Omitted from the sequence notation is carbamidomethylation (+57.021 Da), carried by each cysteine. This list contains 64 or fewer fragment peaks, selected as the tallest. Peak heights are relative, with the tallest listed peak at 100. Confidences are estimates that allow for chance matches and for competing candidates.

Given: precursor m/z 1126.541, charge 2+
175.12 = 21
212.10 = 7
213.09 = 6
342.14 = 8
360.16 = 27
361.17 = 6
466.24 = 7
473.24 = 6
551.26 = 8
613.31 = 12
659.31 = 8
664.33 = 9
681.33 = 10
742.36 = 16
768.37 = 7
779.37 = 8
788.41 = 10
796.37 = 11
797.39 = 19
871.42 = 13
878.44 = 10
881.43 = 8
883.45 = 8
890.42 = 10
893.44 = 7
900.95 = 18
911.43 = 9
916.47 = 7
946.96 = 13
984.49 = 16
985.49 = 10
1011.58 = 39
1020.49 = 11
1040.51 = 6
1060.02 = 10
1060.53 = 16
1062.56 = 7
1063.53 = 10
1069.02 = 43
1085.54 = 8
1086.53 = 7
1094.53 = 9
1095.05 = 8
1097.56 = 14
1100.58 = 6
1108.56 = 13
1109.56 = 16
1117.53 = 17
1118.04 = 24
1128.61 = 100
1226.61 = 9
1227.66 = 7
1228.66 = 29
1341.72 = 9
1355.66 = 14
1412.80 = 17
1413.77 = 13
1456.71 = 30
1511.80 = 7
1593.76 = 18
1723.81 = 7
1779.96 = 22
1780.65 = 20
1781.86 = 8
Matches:
  DPFIGEHTEEILEEFGFSR (confident)
Modifications: none
Elemental formula: C102H146N24O34
Calculated monoisotopic mass: 2251.0433 Da
Share of listed intensity explained: 44%
Protein match: Alpha-methylacyl-CoA racemase (AMACR, Q9UHK6)
Protein's organism: Homo sapiens
Stretches of unproven order: G5-E6, L12-E13, G16-S18
Fragment ions:
- y1, 175.12
- y4, 466.24
- y5, 613.31
- y6, 742.36
- y8, 984.49
- y9, 1097.56
- y10, 1226.61
- y11, 1355.66
- y12, 1456.71
- y13, 1593.76
- y13(2+), 797.39
- y15(2+), 890.42
- y16(2+), 946.96
- y17(2+), 1020.49
- y18(2+), 1069.02
- b2, 213.09
- b3, 360.16
- b4, 473.24
- b6, 659.31
- b7, 796.37
- y15-18(2+), 881.43
- y18-18(2+), 1060.02
- y18-17(2+), 1060.53
- a7, 768.37
- precursor-18(2+), 1117.53
- precursor-17(2+), 1118.04
- int. PFIGEH, 681.33

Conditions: The sample is from Homo sapiens. Sample conditions: material: kidney biopsy, formalin-fixed paraffin-embedded; clinical group: focal segmental glomerulosclerosis (children). Proteolysis was carried out with trypsin. Fragmentation: HCD; instrument: Q Exactive HF.